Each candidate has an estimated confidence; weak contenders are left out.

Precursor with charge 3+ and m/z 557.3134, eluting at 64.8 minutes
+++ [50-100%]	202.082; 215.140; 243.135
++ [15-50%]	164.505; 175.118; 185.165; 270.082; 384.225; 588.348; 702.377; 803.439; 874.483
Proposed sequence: ELVLAQAAATNSNIVR
Posterior probability: 0.90
Mods: none; Theoretical neutral mass: 1668.9159 Da; Bond coverage: 6 of 15; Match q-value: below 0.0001; Species: Streptococcus pneumoniae; Neutral mass: 1668.918 Da
Marked peaks: 175.118 y1; 202.082 internal NS; 215.140 a2; 243.135 b2; 384.225 internal LAQA; 588.348 y5; 702.377 y6; 803.439 y7; 874.483 y8

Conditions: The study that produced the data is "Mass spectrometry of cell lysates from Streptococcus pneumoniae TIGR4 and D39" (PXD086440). The study covers Streptococcus pneumoniae TIGR4 and Streptococcus pneumoniae D39. Recorded for this sample: strain: D39; genotype: wild type; material: cell lysate; extract: size-exclusion fractions 4-5, >10 kDa, SDS-PAGE band. Enzyme: trypsin. Instrument: Q Exactive HF.